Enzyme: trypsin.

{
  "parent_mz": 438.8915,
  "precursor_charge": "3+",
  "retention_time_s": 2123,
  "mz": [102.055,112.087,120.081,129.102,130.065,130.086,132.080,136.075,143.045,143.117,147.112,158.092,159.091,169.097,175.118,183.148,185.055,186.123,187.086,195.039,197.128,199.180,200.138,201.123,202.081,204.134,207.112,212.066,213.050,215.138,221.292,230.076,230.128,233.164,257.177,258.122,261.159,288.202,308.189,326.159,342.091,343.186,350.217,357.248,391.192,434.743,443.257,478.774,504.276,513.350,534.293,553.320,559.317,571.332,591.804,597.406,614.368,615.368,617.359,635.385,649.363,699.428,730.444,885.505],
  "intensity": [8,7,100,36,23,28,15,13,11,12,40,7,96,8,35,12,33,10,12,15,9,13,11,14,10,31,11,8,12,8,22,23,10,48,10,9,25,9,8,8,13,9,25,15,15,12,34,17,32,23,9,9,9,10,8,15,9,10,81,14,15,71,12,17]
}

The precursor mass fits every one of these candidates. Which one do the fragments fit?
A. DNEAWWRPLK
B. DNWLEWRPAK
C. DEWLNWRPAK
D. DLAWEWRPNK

A, sequence DNEAWWRPLK. b and y ions matched: 10 for A, 2 for B, 1 for C and 2 for D.

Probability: 99%
Peak annotations: y1 at 147.112, y3 at 357.248, y4 at 513.350, y4 2+ at 257.177, y5 at 699.428, y5 2+ at 350.217, y6 at 885.505, y6 2+ at 443.257, y7 2+ at 478.774, b2 at 230.076, y1-H2O at 129.102, y1-NH3 at 130.086, y6-NH3 2+ at 434.743, y8-H2O 2+ at 534.293, y9-NH3 2+ at 591.804, b2-H2O at 212.066, b2-NH3 at 213.050, b3-NH3 at 342.091, a2 at 202.081, int WRPL at 553.320, immonium E at 102.055, immonium R-NH3 at 112.087, immonium W at 159.091